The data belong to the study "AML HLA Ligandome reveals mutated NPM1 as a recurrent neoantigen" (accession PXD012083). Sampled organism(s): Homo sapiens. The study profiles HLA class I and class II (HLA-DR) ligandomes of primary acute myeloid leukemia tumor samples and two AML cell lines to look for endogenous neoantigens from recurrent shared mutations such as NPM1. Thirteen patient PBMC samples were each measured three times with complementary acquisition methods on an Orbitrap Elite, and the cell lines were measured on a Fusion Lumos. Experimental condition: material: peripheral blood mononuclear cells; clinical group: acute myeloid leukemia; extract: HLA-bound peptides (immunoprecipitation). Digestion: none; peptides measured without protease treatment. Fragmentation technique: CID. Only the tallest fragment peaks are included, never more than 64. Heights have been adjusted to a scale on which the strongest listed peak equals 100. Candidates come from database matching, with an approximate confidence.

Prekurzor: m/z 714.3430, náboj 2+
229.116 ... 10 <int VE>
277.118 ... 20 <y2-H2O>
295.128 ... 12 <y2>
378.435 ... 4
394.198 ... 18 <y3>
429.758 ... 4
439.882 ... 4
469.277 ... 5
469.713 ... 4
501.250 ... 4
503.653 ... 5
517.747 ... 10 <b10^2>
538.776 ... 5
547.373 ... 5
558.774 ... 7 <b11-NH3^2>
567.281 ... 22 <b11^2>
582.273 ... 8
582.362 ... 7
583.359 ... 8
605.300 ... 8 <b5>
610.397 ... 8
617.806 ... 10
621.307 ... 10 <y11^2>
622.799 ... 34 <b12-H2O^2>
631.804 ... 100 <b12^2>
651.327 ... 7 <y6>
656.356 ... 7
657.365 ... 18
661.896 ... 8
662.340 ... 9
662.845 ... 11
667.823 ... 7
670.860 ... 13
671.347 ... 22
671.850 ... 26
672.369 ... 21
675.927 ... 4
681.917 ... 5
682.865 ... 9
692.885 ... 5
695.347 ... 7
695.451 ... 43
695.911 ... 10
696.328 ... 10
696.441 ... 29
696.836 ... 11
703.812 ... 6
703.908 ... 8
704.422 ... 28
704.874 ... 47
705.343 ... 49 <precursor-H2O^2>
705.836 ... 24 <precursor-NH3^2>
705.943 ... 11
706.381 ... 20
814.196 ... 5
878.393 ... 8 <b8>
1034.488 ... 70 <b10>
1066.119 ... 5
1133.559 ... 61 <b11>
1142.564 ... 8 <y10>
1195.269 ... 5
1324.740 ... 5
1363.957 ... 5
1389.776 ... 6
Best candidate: ADVYRDGTGVVEF
Confidence: 0.99
Calculated mass: 1426.6729 Da
Explained intensity: 48%
Cleavages seen: 8 of 12
Organism: Homo sapiens